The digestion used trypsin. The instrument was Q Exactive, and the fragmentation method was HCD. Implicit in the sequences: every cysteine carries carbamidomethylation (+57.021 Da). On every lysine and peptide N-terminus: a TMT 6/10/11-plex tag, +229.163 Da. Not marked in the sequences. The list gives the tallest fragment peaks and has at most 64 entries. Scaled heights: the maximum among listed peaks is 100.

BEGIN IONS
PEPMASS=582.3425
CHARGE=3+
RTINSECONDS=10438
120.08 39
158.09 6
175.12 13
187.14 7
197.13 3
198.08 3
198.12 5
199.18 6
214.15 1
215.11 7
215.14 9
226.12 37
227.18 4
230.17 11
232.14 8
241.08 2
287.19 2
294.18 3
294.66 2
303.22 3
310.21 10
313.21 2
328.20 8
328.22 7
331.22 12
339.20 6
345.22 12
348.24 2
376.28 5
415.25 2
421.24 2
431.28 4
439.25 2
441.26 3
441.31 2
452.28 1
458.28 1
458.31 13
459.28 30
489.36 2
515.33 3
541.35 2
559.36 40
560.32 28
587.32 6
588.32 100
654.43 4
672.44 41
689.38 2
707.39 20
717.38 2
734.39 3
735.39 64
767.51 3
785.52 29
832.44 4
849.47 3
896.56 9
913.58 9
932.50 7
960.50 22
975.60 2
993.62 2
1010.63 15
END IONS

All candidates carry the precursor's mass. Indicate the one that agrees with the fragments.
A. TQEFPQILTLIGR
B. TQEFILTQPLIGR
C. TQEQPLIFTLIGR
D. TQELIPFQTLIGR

A.

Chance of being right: 99%
Fragment annotation: 175.12 = y1 | 232.14 = y2 | 345.22 = y3 | 458.31 = y4 | 559.36 = y5 | 672.44 = y6 | 785.52 = y7 | 913.58 = y8 | 1010.63 = y9 | 331.22 = b1 | 459.28 = b2 | 588.32 = b3 | 735.39 = b4 | 832.44 = b5 | 960.50 = b6 | 158.09 = y1-NH3 | 215.11 = y2-NH3 | 328.20 = y3-NH3 | 541.35 = y5-H2O | 654.43 = y6-H2O | 767.51 = y7-H2O | 896.56 = y8-NH3 | 441.26 = b2-H2O | 717.38 = b4-H2O | 303.22 = a1 | 431.28 = a2 | 560.32 = a3 | 707.39 = a4 | 932.50 = a6 | 187.14 = int(LT-CO) | 197.13 = int(LT-H2O) | 198.12 = int(PQ-CO) | 199.18 = int(IL-CO) | 215.14 = int(LT) | 226.12 = int(PQ) | 227.18 = int(IL) | 310.21 = int(ILT-H2O) | 328.22 = int(ILT) | 339.20 = int(PQI) | 441.31 = int(ILTL) | 452.28 = int(PQIL) | 120.08 = imm(F) | 230.17 = intact tag